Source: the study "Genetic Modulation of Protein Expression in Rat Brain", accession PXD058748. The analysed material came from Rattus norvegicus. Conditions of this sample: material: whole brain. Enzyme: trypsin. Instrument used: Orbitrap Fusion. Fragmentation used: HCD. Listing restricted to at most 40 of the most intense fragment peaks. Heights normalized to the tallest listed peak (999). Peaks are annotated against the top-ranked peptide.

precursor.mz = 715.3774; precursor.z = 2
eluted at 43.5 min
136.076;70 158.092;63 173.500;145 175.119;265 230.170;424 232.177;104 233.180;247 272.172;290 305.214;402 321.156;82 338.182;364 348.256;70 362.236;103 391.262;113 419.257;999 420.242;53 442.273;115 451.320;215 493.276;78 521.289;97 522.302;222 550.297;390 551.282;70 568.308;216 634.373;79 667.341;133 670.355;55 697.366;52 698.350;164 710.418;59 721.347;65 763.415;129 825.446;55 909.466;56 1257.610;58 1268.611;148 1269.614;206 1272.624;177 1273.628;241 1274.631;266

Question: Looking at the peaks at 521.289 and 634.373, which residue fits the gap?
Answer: That is a gap of 113.084, so it matches leucine or isoleucine (L/I) (residue mass 113.084).

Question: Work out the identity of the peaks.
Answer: y1 +R = 175.12; y2 +Y = 338.18; y5 +LSE = 667.34; y7 +IE = 909.47; b2 +(tmtpro)-SE = 521.29; b3 +I = 634.37; b4 +E = 763.42; y1-NH3 = 158.09; y2-NH3 = 321.16; imm Y = 136.08; cleaved tag = 305.21

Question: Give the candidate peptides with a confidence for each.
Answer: (tmtpro)-SEIELSEYR
ID confidence: almost certain, 99%
Other contenders: nothing close

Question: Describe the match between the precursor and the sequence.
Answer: m/z (calc) = 715.3783; error = -1.3 ppm.